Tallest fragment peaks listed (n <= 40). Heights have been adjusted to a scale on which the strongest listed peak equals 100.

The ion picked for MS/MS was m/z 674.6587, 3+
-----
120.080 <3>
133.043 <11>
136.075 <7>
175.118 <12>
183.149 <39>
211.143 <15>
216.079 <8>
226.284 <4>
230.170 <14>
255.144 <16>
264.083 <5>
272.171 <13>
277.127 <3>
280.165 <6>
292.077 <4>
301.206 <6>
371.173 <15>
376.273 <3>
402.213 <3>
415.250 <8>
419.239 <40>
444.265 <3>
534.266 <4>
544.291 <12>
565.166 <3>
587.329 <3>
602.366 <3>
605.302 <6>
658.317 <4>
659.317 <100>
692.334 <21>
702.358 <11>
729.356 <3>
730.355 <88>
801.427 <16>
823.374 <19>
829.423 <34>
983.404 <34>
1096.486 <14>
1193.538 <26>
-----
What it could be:
#1 (tmt)-ANEDAVPLC(cam)MSADFPR | firm, 99%
Mods: a TMT 6/10/11-plex tag on the N-terminus and carbamidomethylation on C9 | Monoisotopic mass: 2020.9549 Da | Precursor error: -0.3 ppm | Explained intensity: 92% | Backbone bonds with an ion: 15 of 15 | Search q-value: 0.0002
Peak annotations: 120.080 = imm F, 133.043 = imm C(cam), 175.118 = y1, 183.149 = int PL-CO, 211.143 = int PL, 230.170 = tag ion, 255.144 = y2-NH3, 264.083 = int C(cam)M-CO, 272.171 = y2, 292.077 = int C(cam)M, 301.206 = b1, 371.173 = int PLC(cam), 402.213 = y3-NH3, 415.250 = b2, 419.239 = y3, 534.266 = y4, 544.291 = b3, 605.302 = y5, 659.317 = b4, 692.334 = y6, 702.358 = a5, 730.355 = b5, 801.427 = a6, 823.374 = y7, 829.423 = b6, 983.404 = y8, 1096.486 = y9, 1193.538 = y10

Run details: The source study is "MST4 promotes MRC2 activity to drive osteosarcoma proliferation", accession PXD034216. Source species: Homo sapiens. Sample conditions: strain: SaOS-2; material: osteosarcoma cells; tmt mix: MST4 overexpression and empty vector control, three replicates each. Cleaved with trypsin. Instrument used: Orbitrap Fusion. Fragmentation used: HCD.